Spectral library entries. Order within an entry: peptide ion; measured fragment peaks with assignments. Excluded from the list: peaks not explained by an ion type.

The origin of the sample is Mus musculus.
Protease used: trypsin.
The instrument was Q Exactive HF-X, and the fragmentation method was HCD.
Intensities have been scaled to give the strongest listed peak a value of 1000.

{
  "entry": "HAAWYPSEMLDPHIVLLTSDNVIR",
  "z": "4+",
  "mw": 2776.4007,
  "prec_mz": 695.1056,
  "peaks": [[209.104, 322, "b2"], [235.119, 613, "int PH"], [280.140, 212, "b3"], [288.203, 124, "y2"], [296.124, 122, "int PSE-H2O"], [314.137, 112, "int PSE"], [348.202, 186, "int PHI"], [398.182, 66, "b7-H2O++"], [438.225, 116, "a4"], [447.271, 168, "int PHIV"], [462.704, 83, "b8-H2O++"], [466.219, 305, "b4"], [501.313, 317, "y4"], [560.358, 130, "int PHIVL"], [601.288, 227, "a5"], [616.341, 215, "y5"], [629.282, 1000, "b5"], [703.370, 537, "y6"], [738.929, 262, "y13++"], [804.420, 663, "y7"], [874.414, 151, "b15++"], [917.505, 348, "y8"], [942.414, 192, "b8"], [1030.589, 356, "y9"], [1073.451, 78, "b9"], [1129.658, 448, "y10"], [1242.741, 226, "y11"], [1301.561, 122, "b11"], [1476.848, 110, "y13"]]
}
Assignment confidence: near certain